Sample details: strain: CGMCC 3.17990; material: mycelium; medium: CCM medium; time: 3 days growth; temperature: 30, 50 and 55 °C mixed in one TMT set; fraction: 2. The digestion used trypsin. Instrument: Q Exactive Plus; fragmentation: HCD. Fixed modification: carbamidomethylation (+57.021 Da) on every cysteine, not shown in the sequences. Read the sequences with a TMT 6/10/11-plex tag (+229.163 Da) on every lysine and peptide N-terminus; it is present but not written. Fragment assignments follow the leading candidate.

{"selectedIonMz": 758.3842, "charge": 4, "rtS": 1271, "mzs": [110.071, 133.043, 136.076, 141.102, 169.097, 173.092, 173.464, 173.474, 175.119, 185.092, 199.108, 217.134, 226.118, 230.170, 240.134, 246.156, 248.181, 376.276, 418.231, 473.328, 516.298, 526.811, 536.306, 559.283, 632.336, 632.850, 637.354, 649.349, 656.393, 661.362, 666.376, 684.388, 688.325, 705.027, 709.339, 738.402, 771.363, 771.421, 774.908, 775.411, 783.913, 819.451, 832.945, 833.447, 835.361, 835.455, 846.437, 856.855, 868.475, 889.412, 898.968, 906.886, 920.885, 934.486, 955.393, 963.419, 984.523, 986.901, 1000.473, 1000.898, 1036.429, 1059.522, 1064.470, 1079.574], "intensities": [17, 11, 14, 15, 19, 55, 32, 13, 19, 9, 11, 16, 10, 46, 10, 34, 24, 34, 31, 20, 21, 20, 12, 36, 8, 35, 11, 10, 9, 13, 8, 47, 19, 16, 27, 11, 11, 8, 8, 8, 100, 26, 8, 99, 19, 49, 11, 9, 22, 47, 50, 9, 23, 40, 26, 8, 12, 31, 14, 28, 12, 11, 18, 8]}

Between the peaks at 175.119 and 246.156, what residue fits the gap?
The spacing comes out at 71.037. That corresponds to alanine (A), residue mass 71.037.

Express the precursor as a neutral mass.
3029.508 Da, found by subtracting 1.00728 from the m/z and multiplying the difference by 4.

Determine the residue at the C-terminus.
Arginine, R.

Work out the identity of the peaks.
175.119 -> y1+, 246.156 -> y2+, 559.283 -> y5+, 688.325 -> y6+, 835.361 -> y7+, 963.419 -> y8+, 1064.470 -> y9+, 526.811 -> b5++, 632.850 -> b7++, 661.362 -> b8++, 783.913 -> b11++, 833.447 -> b12++, 898.968 -> b13++, 934.486 -> b14++, 771.363 -> y7-CH4SO+, 1000.473 -> y9-CH4SO+, 774.908 -> b11-H2O++, 684.388 -> internal KNPD, 136.076 -> Imm-Y, 230.170 -> intact tag, 775.411 -> b11-H2O++ 13C

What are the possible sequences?
STYKNPDGSTGVMAVTQM[Oxidation]EPTDAR
Conf.: 0.90

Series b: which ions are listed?
b5, b7, b8, b11, b12, b13 and b14.

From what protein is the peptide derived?
Aminopeptidase (CTHT_0067310, G0SGR7, Chaetomium thermophilum), residues 131 to 154.

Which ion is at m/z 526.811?
m/z 526.811 is assigned as b5++, that is, the first 5 residues (STYKN), charge 2+.

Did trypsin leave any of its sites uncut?
Missed cleavages: 1; C-terminal to K4.